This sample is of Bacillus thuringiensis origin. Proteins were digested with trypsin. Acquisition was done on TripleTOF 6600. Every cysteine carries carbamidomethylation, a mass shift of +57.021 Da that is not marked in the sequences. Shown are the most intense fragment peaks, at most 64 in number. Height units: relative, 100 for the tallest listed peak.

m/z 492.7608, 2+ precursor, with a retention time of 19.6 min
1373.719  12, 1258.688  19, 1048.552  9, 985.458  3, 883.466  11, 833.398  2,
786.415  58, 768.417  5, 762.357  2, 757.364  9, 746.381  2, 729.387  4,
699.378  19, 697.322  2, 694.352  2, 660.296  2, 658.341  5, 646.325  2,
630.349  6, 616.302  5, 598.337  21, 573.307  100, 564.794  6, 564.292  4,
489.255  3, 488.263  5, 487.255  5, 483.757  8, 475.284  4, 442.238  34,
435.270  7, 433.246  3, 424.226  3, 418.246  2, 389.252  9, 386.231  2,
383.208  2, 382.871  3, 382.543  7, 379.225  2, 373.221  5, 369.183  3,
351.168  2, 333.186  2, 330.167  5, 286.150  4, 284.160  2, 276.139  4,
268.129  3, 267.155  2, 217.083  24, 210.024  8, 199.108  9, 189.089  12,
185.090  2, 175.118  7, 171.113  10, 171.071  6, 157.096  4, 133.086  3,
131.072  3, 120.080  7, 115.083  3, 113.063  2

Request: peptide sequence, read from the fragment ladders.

The 2+ precursor ion, m/z 492.7608, has neutral mass 983.507 Da.

y ions read from the C-terminal end; the starting point is water plus a proton (19.018):
y1 175.118: +156.100 = R
y3 435.270: +260.152 = tentatively F + L/I, order unknown
y4 598.337: +163.067 = Y
y5 699.378: +101.041 = T
y6 786.415: +87.037 = S
y7 883.466: +97.051 = P
Difference between MH+ and the last y ion: 101.05 = T

b series, read from the N-terminus, beginning at a proton (1.007):
b2 199.108: +198.101 = tentatively P + T, order unknown
b ion 697.322: +498.214 = a stretch that the mass alone does not identify
MH+ minus water minus the last b ion: 269.18 = tentatively L/I + R, order unknown

The complement of y 435.270 lies 147.07 from b 697.322: F
The complement of y 175.118 lies 113.08 from b 697.322: L/I

Spectrum assigned to TPSTYFLR (calc. 983.508 Da). Caveat: nothing in these steps tells L from I.

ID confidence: secure, 99%
Interpreted peaks: 175.118 y(1), 435.270 y(3), 598.337 y(4), 699.378 y(5), 786.415 y(6), 883.466 y(7), 442.238 y(7)^2, 199.108 b(2), 697.322 b(6), 418.246 y(3)-NH3, 768.417 y(6)-H2O, 268.129 b(3)-H2O, 369.183 b(4)-H2O, 171.113 a(2), 483.757 parent-H2O^2, 424.226 int. YFL, 120.080 Imm-F